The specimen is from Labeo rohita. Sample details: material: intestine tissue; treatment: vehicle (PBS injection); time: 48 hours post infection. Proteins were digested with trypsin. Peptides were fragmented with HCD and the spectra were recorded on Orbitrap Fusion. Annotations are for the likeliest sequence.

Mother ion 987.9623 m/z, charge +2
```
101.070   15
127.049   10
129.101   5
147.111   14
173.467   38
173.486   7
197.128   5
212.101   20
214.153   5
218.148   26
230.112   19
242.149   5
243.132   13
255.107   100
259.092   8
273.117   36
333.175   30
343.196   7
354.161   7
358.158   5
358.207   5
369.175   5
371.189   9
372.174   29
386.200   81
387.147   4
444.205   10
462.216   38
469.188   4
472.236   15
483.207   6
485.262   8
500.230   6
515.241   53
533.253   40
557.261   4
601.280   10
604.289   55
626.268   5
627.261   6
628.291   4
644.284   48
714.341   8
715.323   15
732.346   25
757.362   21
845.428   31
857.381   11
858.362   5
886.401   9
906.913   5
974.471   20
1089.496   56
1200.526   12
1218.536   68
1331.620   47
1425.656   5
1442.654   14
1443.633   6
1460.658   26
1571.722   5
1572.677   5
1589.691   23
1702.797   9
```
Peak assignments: 101.07 is immonium Q | 129.10 is y1-18 | 147.11 is y1 | 214.15 is internal QL-28 | 218.15 is y2 | 242.15 is internal QL | 243.13 is internal LE | 255.11 is b2-18 | 259.09 is internal EE | 273.12 is b2 | 333.18 is y3 | 354.16 is internal LEE-18 | 358.16 is internal LED | 358.21 is a3 | 369.18 is b3-17 | 371.19 is internal QLE | 372.17 is internal LEE | 386.20 is b3 | 387.15 is internal AAED | 444.21 is y4-18 | 462.22 is y4 | 500.23 is internal QLEE | 515.24 is b4 | 533.25 is y5 | 604.29 is y6 | 626.27 is b5-18 | 627.26 is b5-17 | 644.28 is b5 | 714.34 is y7-18 | 715.32 is y7-17 | 732.35 is y7 | 757.36 is b6 | 845.43 is y8 | 886.40 is b7 | 906.91 is y16-18^2+ | 974.47 is y9 | 1089.50 is y10 | 1200.53 is y11-18 | 1218.54 is y11 | 1331.62 is y12 | 1442.65 is b12 | 1443.63 is y13-17 | 1460.66 is y13 | 1572.68 is y14-17 | 1589.69 is y14 | 1702.80 is y15
Match: (carb)-TQLEELEDELQAAEDAK - 85%; anything else - 15%
Elemental formula: C81H131N21O36
Matched intensity: 85%
Backbone bonds with an ion: 15 of 16
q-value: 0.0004
Protein: Myosin-11-like isoform X1 (ROHU_015601, A0A498NNZ3)
Protein positions: 1422-1438
Taxon: Labeo rohita
Observed mass: 1973.910 Da
Residues the ladder does not order: T1-Q2